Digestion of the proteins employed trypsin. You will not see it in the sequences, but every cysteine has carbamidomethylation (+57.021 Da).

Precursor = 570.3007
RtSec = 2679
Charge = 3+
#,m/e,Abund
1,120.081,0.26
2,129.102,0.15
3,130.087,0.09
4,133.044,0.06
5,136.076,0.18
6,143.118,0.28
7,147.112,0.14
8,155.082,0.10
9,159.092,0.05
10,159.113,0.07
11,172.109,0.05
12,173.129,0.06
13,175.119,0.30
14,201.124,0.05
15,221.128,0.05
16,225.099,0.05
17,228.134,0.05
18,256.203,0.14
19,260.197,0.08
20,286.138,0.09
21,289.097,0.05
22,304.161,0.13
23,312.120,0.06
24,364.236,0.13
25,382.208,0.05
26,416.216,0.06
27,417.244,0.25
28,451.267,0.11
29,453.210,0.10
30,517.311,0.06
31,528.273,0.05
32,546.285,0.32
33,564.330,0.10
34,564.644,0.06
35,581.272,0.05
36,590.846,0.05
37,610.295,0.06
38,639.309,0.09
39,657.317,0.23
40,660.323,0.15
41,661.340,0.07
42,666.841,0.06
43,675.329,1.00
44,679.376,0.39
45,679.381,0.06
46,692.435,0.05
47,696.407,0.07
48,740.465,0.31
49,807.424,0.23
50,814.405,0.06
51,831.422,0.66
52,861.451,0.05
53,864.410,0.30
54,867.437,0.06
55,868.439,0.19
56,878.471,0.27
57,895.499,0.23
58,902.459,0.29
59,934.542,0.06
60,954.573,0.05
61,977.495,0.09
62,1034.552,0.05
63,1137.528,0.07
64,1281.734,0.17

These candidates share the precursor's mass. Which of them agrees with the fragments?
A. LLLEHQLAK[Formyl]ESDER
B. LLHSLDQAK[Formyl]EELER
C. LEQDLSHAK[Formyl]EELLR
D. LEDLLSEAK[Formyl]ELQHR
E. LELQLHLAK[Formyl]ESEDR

Candidate B. Matched ions (b and y): 2 for A, 14 for B, 1 for C, 1 for D and 1 for E.

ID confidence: 90%
Interpreted peaks: 675.33 = y5, 831.42 = y6, 679.38 = b6, 546.29 = y4, 175.12 = y1, 902.46 = y7, 878.47 = b8, 417.24 = y3, 657.32 = y5-H2O, 807.42 = b7, 364.24 = b3, 304.16 = y2, 451.27 = b4, 453.21 = int(HSLD), 286.14 = int(K[Formyl]E), 416.22 = y6^2+, 173.13 = int(SL-CO), 814.41 = y6-NH3, 228.13 = int(AK[Formyl]), 1034.55 = b9, 861.45 = b8-NH3, 201.12 = int(SL), 225.10 = int(HS), 528.27 = y4-H2O